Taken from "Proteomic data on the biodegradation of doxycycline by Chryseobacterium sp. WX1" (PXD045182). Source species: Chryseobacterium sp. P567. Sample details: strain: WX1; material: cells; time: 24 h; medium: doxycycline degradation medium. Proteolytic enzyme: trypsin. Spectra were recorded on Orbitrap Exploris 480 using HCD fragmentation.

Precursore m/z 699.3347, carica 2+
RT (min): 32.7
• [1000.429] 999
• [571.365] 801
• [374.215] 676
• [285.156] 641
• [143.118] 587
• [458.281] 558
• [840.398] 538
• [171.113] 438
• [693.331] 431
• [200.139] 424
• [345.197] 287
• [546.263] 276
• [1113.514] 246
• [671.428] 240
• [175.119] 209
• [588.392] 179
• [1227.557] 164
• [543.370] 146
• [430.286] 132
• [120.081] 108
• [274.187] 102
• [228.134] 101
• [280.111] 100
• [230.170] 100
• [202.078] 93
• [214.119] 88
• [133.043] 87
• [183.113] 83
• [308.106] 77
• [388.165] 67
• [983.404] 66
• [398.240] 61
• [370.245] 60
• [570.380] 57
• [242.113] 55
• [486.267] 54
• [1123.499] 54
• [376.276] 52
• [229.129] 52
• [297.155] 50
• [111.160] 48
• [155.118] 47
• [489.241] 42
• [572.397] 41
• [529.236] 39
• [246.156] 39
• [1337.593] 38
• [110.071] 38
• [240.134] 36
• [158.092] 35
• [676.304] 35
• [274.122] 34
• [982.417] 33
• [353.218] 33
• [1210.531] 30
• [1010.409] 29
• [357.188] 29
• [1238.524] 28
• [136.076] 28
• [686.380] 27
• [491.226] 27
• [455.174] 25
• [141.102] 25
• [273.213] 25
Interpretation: AVNIC(cam)FFGDGAAR [99%]
PTMs: carbamidomethylation on C5
Elemental formula: C61H92N18O18S
Monoisotopic mass: 1396.6558 Da
Mass error: -0.7 ppm
Intensity explained: 66%
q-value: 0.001
Fragment matches:
• [1000.429] 999 [y9]
• [571.365] 801 [?]
• [374.215] 676 [y4]
• [285.156] 641 [b3]
• [143.118] 587 [a2]
• [458.281] 558 [?]
• [840.398] 538 [y8]
• [171.113] 438 [b2]
• [693.331] 431 [y7]
• [200.139] 424 [NI-CO internal]
• [345.197] 287 [?]
• [546.263] 276 [y6]
• [1113.514] 246 [y10]
• [671.428] 240 [?]
• [175.119] 209 [y1]
• [588.392] 179 [?]
• [1227.557] 164 [y11]
• [543.370] 146 [?]
• [430.286] 132 [?]
• [120.081] 108 [F immonium]
• [274.187] 102 [?]
• [228.134] 101 [NI internal]
• [280.111] 100 [C(cam)F-CO internal]
• [230.170] 100 [?]
• [202.078] 93 [?]
• [214.119] 88 [VN internal]
• [133.043] 87 [C(cam) immonium]
• [183.113] 83 [?]
• [308.106] 77 [C(cam)F internal]
• [388.165] 67 [NIC(cam) internal]
• [983.404] 66 [y9-NH3]
• [398.240] 61 [b4]
• [370.245] 60 [a4]
• [570.380] 57 [?]
• [242.113] 55 [?]
• [486.267] 54 [?]
• [1123.499] 54 [?]
• [376.276] 52 [?]
• [229.129] 52 [y2-NH3]
• [297.155] 50 [?]
• [111.160] 48 [?]
• [155.118] 47 [?]
• [489.241] 42 [y5]
• [572.397] 41 [?]
• [529.236] 39 [y6-NH3]
• [246.156] 39 [y2]
• [1337.593] 38 [?]
• [110.071] 38 [?]
• [240.134] 36 [?]
• [158.092] 35 [y1-NH3]
• [676.304] 35 [y7-NH3]
• [274.122] 34 [IC(cam) internal]
• [982.417] 33 [y9-H2O]
• [353.218] 33 [?]
• [1210.531] 30 [y11-NH3]
• [1010.409] 29 [?]
• [357.188] 29 [y4-NH3]
• [1238.524] 28 [?]
• [136.076] 28 [?]
• [686.380] 27 [?]
• [491.226] 27 [?]
• [455.174] 25 [C(cam)FF internal]
• [141.102] 25 [?]
• [273.213] 25 [?]